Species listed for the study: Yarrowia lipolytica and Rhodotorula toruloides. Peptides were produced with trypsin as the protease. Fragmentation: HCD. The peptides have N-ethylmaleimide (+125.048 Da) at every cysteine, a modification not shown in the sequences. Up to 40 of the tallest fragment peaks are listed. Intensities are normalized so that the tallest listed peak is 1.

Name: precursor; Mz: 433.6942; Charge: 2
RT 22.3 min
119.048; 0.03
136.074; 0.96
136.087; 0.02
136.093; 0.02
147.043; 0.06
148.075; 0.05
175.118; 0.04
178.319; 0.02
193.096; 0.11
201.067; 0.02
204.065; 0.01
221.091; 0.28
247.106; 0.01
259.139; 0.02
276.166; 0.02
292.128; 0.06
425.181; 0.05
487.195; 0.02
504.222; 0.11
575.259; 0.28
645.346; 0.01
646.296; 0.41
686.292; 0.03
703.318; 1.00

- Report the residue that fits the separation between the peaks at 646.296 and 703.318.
  The gap equals 57.022 and corresponds to glycine (G), which has a residue mass of 57.021.

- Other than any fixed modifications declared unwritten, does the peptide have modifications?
  None to report.

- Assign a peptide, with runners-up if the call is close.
  YGAACTR (prob. 0.99)

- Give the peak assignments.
  - y6, 703.318
- immonium Y, 136.074
- y5, 646.296
- b2, 221.091
- y4, 575.259
- y3, 504.222
- a2, 193.096
- b3, 292.128
- precursor-NH3 2+, 425.181
- y1, 175.118
- y6-NH3, 686.292
- y2, 276.166
- y2-NH3, 259.139
- y3-NH3, 487.195

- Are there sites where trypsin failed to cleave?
  Missed sites: 0.

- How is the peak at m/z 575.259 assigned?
  m/z 575.259 is labelled y4, which refers to the last 4 residues (ACTR), charge 1+.

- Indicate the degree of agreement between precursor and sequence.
  The calculated m/z comes out at 433.6949, for an error of -1.6 ppm.

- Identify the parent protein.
  RHTO0S04e01596g1_1 (RHTO0S_04e01596g, A0A061ANK3, Rhodotorula toruloides), residues 445 to 451 (not unique: other genes encoding it, 2).